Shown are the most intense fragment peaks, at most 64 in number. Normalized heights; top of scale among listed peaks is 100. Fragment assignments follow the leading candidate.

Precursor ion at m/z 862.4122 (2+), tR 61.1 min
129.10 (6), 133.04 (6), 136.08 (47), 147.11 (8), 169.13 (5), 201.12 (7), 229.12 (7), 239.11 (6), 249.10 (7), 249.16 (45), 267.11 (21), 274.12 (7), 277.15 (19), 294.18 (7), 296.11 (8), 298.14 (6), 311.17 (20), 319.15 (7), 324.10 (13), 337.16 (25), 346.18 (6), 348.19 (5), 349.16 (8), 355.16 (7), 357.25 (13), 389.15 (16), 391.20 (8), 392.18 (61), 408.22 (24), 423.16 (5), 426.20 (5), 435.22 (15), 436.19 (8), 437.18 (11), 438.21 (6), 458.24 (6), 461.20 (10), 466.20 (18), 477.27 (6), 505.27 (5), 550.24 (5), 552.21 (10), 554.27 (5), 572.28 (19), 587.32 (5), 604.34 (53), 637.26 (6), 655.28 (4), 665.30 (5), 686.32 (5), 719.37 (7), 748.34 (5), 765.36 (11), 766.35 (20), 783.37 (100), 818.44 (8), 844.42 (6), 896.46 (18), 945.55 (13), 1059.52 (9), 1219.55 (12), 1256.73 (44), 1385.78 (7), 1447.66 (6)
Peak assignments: [(147.11, "y1"), (348.19, "y3"), (435.22, "y4"), (572.28, "y5"), (686.32, "y6"), (783.37, "y7"), (896.46, "y8"), (1059.52, "y9"), (1219.55, "y10"), (1447.66, "y12"), (277.15, "b2"), (392.18, "b3"), (505.27, "b4"), (665.30, "b5"), (129.10, "y1-18"), (554.27, "y5-18"), (765.36, "y7-18"), (766.35, "y7-17"), (249.16, "a2"), (477.27, "a4"), (201.12, "int. LD-28"), (229.12, "int. LD"), (274.12, "int. LC[Carbamidomethyl]"), (296.11, "int. C[Carbamidomethyl]Y-28"), (324.10, "int. C[Carbamidomethyl]Y"), (349.16, "int. PNH"), (389.15, "int. DLC[Carbamidomethyl]"), (436.19, "int. PNHS"), (437.18, "int. LC[Carbamidomethyl]Y"), (550.24, "int. PNHSN"), (552.21, "int. DLC[Carbamidomethyl]Y"), (133.04, "C(cam) immonium"), (136.08, "Y immonium")]
Possible sequences:
1. YLDLC[Carbamidomethyl]YIPNHSNSK, 0.99
Mods: carbamidomethylation on C5 | Molecular formula: C76H114N20O24S | Intensity explained: 59% | Cleavages seen: 11 of 13 | Source protein: Microtubule-associated protein 1B (MAP1B, P46821) | Location: 2357-2370 | Species: Homo sapiens | Observed mass: 1722.810 Da

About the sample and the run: The biological source of the sample is Homo sapiens. Recorded for this sample: clinical group: histologically normal; time: fetal; material: brain; extract: basic reversed-phase peptide fractionation; method: basic reversed-phase fractionation, LTQ Orbitrap Elite; fraction: 17. How were the ions fragmented? By HCD.